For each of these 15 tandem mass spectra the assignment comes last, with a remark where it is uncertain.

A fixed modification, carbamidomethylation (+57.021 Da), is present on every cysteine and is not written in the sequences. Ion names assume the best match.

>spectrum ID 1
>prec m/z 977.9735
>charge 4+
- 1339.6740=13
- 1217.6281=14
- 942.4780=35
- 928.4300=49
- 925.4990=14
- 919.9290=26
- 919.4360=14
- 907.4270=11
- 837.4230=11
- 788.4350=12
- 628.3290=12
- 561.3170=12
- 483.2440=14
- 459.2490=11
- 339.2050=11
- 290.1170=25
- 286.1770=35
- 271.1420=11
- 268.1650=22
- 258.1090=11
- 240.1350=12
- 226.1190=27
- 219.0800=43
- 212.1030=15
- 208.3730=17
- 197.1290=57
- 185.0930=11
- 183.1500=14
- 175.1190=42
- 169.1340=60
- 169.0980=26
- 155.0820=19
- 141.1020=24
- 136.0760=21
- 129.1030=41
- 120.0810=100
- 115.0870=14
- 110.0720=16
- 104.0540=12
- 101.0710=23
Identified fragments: [(175.1190, "y1"), (459.2490, "y3"), (942.4780, "y8"), (1339.6740, "y13"), (928.4300, "b11-H3PO4"), (212.1030, "PGG internal"), (226.1190, "AGP internal"), (240.1350, "PAA internal"), (339.2050, "LAGP internal"), (101.0710, "imm. Q"), (104.0540, "imm. M"), (110.0720, "imm. H"), (120.0810, "imm. F")]
Interpretation: TGLT(ph)PGGSGSMFPAPSPNSTLFAQLAGPAATPGTIDFHR with an M+2 precursor
How sure: 20%
Also possible: TGLTPGGSGSMFPAPS(ph)PNSTLFAQLAGPAATPGTIDFHR with an M+2 precursor (prob. 15%); TGLTPGGSGS(ph)MFPAPSPNSTLFAQLAGPAATPGTIDFHR with an M+2 precursor (prob. 5%)

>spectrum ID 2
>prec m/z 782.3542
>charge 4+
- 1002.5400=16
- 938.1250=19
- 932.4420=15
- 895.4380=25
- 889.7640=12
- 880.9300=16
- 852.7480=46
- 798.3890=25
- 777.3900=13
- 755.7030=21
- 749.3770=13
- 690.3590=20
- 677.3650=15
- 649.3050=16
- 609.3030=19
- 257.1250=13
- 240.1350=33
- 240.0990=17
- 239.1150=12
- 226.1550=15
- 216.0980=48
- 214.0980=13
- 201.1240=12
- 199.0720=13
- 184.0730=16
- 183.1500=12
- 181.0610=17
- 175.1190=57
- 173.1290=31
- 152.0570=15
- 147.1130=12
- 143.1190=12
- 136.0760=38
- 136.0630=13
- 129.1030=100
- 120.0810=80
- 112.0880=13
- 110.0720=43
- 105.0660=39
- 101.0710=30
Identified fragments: [(175.1190, "y1"), (609.3030, "y5"), (749.3770, "y14(2+)"), (216.0980, "b2"), (880.9300, "y17-H3PO4(2+)"), (199.0720, "b2-NH3"), (101.0710, "imm. Q"), (110.0720, "imm. H"), (112.0880, "imm. R-NH3"), (120.0810, "imm. F"), (136.0760, "imm. Y")]
Interpretation: SQQQYQNSFRPPS(ph)ASRPGAHPDSAFER with an M+1 precursor
How sure: 30%
Also possible: SQQQYQNSFRPPSAS(ph)RPGAHPDSAFER with an M+1 precursor (prob. 10%); SQQQY(ph)QNSFRPPSASRPGAHPDSAFER with an M+1 precursor (prob. 10%)

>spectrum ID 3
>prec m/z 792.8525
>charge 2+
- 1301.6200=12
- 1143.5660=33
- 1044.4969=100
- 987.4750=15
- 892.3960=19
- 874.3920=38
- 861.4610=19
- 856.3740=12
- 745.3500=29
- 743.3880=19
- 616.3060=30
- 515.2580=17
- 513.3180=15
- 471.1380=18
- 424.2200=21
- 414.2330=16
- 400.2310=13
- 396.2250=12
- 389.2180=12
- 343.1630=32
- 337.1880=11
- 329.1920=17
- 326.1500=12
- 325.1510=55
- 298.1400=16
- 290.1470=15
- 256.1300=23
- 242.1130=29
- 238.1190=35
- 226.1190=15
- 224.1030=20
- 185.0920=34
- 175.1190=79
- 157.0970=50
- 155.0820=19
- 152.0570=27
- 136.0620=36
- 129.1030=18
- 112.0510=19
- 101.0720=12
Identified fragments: [(175.1190, "y1"), (290.1470, "y2"), (389.2180, "y3"), (185.0920, "b2"), (242.1130, "b3"), (343.1630, "b4"), (515.2580, "y5-H3PO4"), (616.3060, "y6-H3PO4"), (745.3500, "y7-H3PO4"), (874.3920, "y8-H3PO4"), (987.4750, "y9-H3PO4"), (1044.4969, "y10-H3PO4"), (1143.5660, "y11-H3PO4"), (1301.6200, "y13-H3PO4"), (224.1030, "b3-H2O"), (325.1510, "b4-H2O"), (424.2200, "b5-H2O"), (157.0970, "a2"), (155.0820, "PG internal"), (238.1190, "PGT-H2O internal"), (256.1300, "PGT internal")]
Interpretation: SPGTVGLEETGS(ph)VDR with an M+1 precursor
How sure: 85%
Also possible: SPGTVGLEET(ph)GSVDR with an M+1 precursor (prob. 10%)
Calculated monoisotopic mass: 1582.6876 Da | Intensity explained: 68% | Bonds covered: 6 of 14

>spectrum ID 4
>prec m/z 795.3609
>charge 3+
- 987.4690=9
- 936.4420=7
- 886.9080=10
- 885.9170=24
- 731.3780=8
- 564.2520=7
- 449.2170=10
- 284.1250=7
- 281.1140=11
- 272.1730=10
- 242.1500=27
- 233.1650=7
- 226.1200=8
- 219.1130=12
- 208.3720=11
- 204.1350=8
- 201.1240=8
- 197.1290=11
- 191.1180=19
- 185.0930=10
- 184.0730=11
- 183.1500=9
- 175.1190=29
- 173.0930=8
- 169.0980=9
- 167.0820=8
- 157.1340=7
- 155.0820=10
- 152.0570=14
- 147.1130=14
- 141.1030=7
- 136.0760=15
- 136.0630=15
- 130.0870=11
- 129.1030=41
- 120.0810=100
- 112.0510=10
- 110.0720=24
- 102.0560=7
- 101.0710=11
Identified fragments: [(147.1130, "y1"), (242.1500, "b3"), (129.1030, "y1-H2O"), (130.0870, "y1-NH3"), (201.1240, "y2-NH3"), (885.9170, "y17-H3PO4(2+)"), (936.4420, "y18-H3PO4(2+)"), (101.0710, "a2"), (102.0560, "imm. E")]
Interpretation: GALATTPGEDADDSRRS(ph)WGAAAK with an M+1 precursor
How sure: 30%
Also possible: GALATTPGEDADDS(ph)RRSWGAAAK with an M+1 precursor (prob. 15%); GALATT(ph)PGEDADDSRRSWGAAAK with an M+1 precursor (prob. 10%)

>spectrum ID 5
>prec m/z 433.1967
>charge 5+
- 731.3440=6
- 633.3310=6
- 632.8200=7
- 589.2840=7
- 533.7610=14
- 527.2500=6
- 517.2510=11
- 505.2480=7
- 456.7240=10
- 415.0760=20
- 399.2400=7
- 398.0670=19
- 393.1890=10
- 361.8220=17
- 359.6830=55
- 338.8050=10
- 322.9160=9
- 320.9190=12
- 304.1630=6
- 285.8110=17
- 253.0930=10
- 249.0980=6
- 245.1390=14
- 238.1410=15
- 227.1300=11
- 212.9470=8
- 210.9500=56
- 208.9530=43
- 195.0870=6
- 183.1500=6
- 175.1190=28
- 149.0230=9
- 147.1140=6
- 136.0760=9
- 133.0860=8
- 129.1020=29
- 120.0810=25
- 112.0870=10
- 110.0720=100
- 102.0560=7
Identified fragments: [(175.1190, "y1"), (238.1410, "y4(2+)"), (359.6830, "y7(2+)"), (285.8110, "y8(3+)"), (456.7240, "y9(2+)"), (505.2480, "y10(2+)"), (533.7610, "y11(2+)"), (517.2510, "b5-H3PO4"), (731.3440, "b7-H3PO4"), (527.2500, "b10-H3PO4(2+)"), (195.0870, "GH internal"), (253.0930, "DH internal"), (304.1630, "FGV internal"), (102.0560, "imm. E"), (110.0720, "imm. H"), (112.0870, "imm. R-NH3"), (120.0810, "imm. F")]
Interpretation: S(ph)RSFGVDHQGPGHGGESGRR with an M+2 precursor
How sure: 60%
Also possible: SRS(ph)FGVDHQGPGHGGESGRR with an M+2 precursor (prob. 30%)

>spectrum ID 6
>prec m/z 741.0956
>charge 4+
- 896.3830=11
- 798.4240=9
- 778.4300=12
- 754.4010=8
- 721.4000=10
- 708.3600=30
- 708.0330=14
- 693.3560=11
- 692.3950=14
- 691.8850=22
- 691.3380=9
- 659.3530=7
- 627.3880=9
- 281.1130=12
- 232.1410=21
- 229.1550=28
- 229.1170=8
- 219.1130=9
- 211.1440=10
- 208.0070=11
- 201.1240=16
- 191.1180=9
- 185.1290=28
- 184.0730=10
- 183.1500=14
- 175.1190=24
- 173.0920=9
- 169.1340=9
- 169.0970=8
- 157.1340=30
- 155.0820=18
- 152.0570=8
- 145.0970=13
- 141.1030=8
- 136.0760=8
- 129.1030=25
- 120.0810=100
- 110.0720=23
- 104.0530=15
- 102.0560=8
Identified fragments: [(175.1190, "y1"), (721.4000, "y7"), (778.4300, "y8"), (173.0920, "b2"), (155.0820, "b2-H2O"), (145.0970, "a2"), (110.0720, "imm. H"), (120.0810, "imm. F")]
Interpretation: ATSPFSDDTHPVTPAS(ph)PIGSHGPPSPPAR with an M+1 precursor
How sure: 15%
Also possible: ATSPFSDDTHPVT(ph)PASPIGSHGPPSPPAR with an M+1 precursor (prob. 10%); ATS(ph)PFSDDTHPVTPASPIGSHGPPSPPAR with an M+1 precursor (prob. 5%)

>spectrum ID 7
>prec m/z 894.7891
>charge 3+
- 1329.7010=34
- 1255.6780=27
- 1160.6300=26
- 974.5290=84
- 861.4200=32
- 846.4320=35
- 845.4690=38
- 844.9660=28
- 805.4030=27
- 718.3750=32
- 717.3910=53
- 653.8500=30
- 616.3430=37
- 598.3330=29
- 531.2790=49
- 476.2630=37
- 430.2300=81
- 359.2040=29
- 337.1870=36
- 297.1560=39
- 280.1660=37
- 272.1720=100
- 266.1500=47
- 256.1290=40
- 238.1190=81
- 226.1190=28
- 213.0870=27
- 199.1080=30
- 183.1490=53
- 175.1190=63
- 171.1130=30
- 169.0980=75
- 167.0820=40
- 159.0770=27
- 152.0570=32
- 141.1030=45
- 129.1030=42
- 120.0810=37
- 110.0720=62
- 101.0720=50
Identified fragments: [(175.1190, "y1"), (272.1720, "y2"), (359.2040, "y3"), (280.1660, "y5(2+)"), (616.3430, "y6"), (717.3910, "y7"), (974.5290, "y10"), (1160.6300, "y12"), (598.3330, "y6-H2O"), (167.0820, "b2-H3PO4"), (266.1500, "b3-H3PO4"), (337.1870, "b4-H3PO4"), (1255.6780, "b14-H3PO4"), (238.1190, "PAS-H2O internal"), (256.1290, "PAS internal"), (110.0720, "imm. H")]
Interpretation: S(ph)PVAALSHPASIAAPASVGSLTGSISPR with an M+1 precursor
How sure: 90%
Calculated monoisotopic mass: 2680.3585 Da | Intensity explained: 46% | Bonds covered: 8 of 27

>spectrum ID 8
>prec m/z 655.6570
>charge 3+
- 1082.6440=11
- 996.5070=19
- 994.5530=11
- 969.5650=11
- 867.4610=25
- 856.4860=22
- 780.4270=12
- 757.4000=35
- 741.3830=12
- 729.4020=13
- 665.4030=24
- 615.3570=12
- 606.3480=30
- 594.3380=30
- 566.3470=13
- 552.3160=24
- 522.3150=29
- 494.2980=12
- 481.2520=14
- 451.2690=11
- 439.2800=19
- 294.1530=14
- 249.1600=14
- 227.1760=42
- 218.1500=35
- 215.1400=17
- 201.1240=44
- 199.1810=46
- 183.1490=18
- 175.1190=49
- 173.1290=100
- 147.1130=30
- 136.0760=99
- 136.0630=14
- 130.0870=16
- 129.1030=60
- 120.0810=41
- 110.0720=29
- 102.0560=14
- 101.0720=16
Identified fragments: [(175.1190, "y1"), (451.2690, "y3"), (552.3160, "y4"), (665.4030, "y5"), (780.4270, "y6"), (867.4610, "y7"), (996.5070, "y8"), (481.2520, "b5-H3PO4"), (594.3380, "b6-H3PO4"), (757.4000, "b7-H3PO4"), (102.0560, "imm. E"), (136.0760, "imm. Y")]
Interpretation: SRPAS(ph)IYLESDLTYLR with an M+1 precursor
How sure: 50%
Also possible: S(ph)RPASIYLESDLTYLR with an M+1 precursor (prob. 50%)

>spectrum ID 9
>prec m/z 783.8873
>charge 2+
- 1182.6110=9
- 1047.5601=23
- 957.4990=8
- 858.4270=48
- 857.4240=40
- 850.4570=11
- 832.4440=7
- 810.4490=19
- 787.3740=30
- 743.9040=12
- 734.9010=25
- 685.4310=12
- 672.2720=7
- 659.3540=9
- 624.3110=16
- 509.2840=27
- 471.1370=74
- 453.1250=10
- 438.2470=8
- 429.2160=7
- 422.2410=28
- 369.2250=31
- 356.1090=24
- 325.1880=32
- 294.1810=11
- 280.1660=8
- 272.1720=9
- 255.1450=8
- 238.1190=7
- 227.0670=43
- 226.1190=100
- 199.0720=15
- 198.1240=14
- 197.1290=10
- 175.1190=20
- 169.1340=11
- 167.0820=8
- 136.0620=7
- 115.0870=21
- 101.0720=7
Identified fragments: [(175.1190, "y1"), (272.1720, "y2"), (810.4490, "y8"), (294.1810, "b3"), (422.2410, "b4"), (255.1450, "y2-NH3"), (1047.5601, "y11-H3PO4"), (659.3540, "b7-H3PO4"), (734.9010, "precursor-H3PO4(2+)"), (101.0720, "imm. Q")]
Interpretation: PPVQPAS(ph)PSGSPLPR
How sure: 90%
Calculated monoisotopic mass: 1565.7603 Da | Precursor error: -0.2 ppm | Intensity explained: 19% | Bonds covered: 5 of 14

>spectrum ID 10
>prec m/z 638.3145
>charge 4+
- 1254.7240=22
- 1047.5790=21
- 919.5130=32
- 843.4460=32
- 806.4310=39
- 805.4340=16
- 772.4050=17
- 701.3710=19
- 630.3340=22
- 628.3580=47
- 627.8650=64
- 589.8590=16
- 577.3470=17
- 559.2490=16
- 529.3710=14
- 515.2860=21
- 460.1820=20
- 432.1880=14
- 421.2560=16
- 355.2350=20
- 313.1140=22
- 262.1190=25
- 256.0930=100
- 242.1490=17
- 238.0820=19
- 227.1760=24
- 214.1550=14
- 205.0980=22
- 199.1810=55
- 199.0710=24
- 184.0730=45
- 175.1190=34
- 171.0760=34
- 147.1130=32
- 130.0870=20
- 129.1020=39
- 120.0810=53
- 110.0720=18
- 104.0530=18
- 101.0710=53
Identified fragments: [(175.1190, "y1"), (630.3340, "y6"), (701.3710, "y7"), (772.4050, "y8"), (843.4460, "y9"), (101.0710, "imm. Q"), (104.0530, "imm. M"), (110.0720, "imm. H")]
Interpretation: ANT(ph)ISHVDTTTMQLIAAANAQAAR with an M+1 precursor
How sure: 30%
Also possible: ANTIS(ph)HVDTTTMQLIAAANAQAAR with an M+1 precursor (prob. 20%)

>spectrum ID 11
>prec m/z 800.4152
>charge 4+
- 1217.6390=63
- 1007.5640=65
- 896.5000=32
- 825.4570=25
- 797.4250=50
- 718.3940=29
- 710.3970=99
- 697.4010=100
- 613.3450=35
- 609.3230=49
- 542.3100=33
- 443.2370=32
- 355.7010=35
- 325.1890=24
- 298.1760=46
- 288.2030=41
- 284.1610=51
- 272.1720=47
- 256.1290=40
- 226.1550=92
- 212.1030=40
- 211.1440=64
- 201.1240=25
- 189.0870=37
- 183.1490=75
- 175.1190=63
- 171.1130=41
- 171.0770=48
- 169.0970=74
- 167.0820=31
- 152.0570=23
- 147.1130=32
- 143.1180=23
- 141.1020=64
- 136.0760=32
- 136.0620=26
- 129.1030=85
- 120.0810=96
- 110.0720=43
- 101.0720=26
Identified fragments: [(175.1190, "y1"), (697.4010, "y7"), (825.4570, "y8"), (896.5000, "y9"), (1217.6390, "y12"), (609.3230, "y12(2+)"), (189.0870, "b2"), (171.0770, "b2-H2O"), (284.1610, "b3-H2O"), (256.1290, "PAS internal"), (101.0720, "imm. Q"), (110.0720, "imm. H")]
Interpretation: STLPASAPKPS(ph)PPIVDLTQPSHAQPGPAISR with an M+1 precursor
How sure: 45%
Also possible: STLPAS(ph)APKPSPPIVDLTQPSHAQPGPAISR with an M+1 precursor (prob. 10%)

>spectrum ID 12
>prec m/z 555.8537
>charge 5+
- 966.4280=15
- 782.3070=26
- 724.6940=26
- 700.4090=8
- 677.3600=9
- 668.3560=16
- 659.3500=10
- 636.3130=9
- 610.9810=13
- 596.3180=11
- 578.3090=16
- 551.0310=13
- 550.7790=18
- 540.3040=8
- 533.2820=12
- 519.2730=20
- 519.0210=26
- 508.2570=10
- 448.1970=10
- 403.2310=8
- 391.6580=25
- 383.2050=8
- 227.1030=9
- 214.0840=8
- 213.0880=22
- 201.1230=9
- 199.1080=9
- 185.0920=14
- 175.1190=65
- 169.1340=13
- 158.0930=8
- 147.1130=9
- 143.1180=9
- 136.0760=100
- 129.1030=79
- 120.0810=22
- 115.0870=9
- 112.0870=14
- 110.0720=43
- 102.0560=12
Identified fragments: [(175.1190, "y1"), (403.2310, "y3"), (677.3600, "y12(2+)"), (782.3070, "b6"), (391.6580, "b6(2+)"), (448.1970, "b7(2+)"), (966.4280, "b8"), (158.0930, "y1-NH3"), (668.3560, "y12-H2O(2+)"), (185.0920, "PS internal"), (199.1080, "PE-CO internal"), (201.1230, "SL internal"), (213.0880, "PD internal"), (227.1030, "PE internal"), (383.2050, "PER internal"), (102.0560, "imm. E"), (110.0720, "imm. H"), (112.0870, "imm. R-NH3"), (136.0760, "imm. Y")]
Interpretation: RHEDEDLAY(ph)PDPERPSSPSLLDR with an M+1 precursor
How sure: 45%
Also possible: RHEDEDLAYPDPERPSS(ph)PSLLDR with an M+1 precursor (prob. 40%); RHEDEDLAYPDPERPS(ph)SPSLLDR with an M+1 precursor (prob. 5%)

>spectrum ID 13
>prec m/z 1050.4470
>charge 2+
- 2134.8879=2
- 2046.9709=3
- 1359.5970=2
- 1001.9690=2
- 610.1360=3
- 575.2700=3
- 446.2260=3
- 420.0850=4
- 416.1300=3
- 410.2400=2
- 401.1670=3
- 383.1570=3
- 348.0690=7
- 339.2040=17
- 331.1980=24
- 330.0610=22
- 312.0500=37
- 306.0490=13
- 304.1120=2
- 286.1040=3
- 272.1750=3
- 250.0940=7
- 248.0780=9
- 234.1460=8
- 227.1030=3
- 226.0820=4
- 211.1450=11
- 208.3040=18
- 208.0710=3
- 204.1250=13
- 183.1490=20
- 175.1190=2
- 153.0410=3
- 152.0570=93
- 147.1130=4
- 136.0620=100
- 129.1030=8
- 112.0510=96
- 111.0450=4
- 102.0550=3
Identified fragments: [(147.1130, "y1"), (234.1460, "y2"), (331.1980, "y3"), (446.2260, "y4"), (575.2700, "y5"), (304.1120, "b3"), (401.1670, "b4"), (129.1030, "y1-H2O"), (1359.5970, "y13-H3PO4"), (286.1040, "b3-H2O"), (383.1570, "b4-H2O"), (102.0550, "imm. E")]
Interpretation: SSEPIQATTGQS(ph)QEEDPSK with an M+1 precursor
How sure: 55%
Also possible: SSEPIQATT(ph)GQSQEEDPSK with an M+1 precursor (prob. 20%); SSEPIQAT(ph)TGQSQEEDPSK with an M+1 precursor (prob. 15%)

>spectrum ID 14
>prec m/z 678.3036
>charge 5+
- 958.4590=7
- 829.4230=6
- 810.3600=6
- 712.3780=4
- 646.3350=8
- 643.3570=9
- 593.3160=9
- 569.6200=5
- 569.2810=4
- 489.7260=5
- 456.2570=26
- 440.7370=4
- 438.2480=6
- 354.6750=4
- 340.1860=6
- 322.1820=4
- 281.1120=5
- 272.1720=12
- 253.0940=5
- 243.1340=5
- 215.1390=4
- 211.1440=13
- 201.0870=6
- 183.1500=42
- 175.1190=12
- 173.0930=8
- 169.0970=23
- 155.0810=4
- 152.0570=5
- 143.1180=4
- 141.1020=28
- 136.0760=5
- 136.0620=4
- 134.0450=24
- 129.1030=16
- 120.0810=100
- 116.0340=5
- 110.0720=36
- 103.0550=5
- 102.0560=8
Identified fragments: [(175.1190, "y1"), (272.1720, "y2"), (456.2570, "y4"), (593.3160, "y5"), (354.6750, "y6(2+)"), (569.2810, "y15(3+)"), (169.0970, "b2"), (438.2480, "y4-H2O"), (141.1020, "a2"), (340.1860, "PIE internal"), (102.0560, "imm. E"), (110.0720, "imm. H"), (569.6200, "y15(3+) iso1")]
Interpretation: PAPIEEGSNT(ph)PGRQS(ph)PGHHIELVDDHPSPR with an M+1 precursor
How sure: 35%
Also possible: PAPIEEGS(ph)NTPGRQS(ph)PGHHIELVDDHPSPR with an M+1 precursor (prob. 15%); PAPIEEGS(ph)NT(ph)PGRQSPGHHIELVDDHPSPR with an M+1 precursor (prob. 10%)

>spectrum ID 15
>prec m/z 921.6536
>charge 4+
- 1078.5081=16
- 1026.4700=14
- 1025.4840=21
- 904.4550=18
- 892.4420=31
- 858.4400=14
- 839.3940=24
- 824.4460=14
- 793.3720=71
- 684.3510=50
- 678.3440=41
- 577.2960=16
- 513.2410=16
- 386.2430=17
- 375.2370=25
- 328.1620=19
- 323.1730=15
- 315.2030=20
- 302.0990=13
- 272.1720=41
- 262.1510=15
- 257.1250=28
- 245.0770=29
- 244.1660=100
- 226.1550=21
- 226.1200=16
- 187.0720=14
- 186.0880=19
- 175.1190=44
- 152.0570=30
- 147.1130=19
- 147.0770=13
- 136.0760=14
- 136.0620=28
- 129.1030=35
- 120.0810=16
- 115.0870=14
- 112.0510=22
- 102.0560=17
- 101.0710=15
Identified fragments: [(175.1190, "y1"), (262.1510, "y2"), (375.2370, "y3"), (577.2960, "y5"), (678.3440, "y6"), (793.3720, "y7"), (892.4420, "y8"), (1078.5081, "y10"), (186.0880, "b2"), (257.1250, "b3"), (328.1620, "b4"), (323.1730, "QPP internal"), (101.0710, "imm. Q"), (102.0560, "imm. E")]
Interpretation: ANAAITS(ph)PTEEQPPQSETAQVEDEDAVDTSDLSR with an M+2 precursor
How sure: 65%
Also possible: ANAAIT(ph)SPTEEQPPQSETAQVEDEDAVDTSDLSR with an M+2 precursor (prob. 10%); ANAAITSPT(ph)EEQPPQSETAQVEDEDAVDTSDLSR with an M+2 precursor (prob. 5%); ANAAITSPTEEQPPQS(ph)ETAQVEDEDAVDTSDLSR with an M+2 precursor (prob. 5%)

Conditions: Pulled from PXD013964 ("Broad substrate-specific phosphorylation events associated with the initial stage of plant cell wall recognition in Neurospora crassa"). Origin (species): Neurospora crassa. Peptides were produced with trypsin as the protease. Measurements were performed with Q Exactive as the instrument.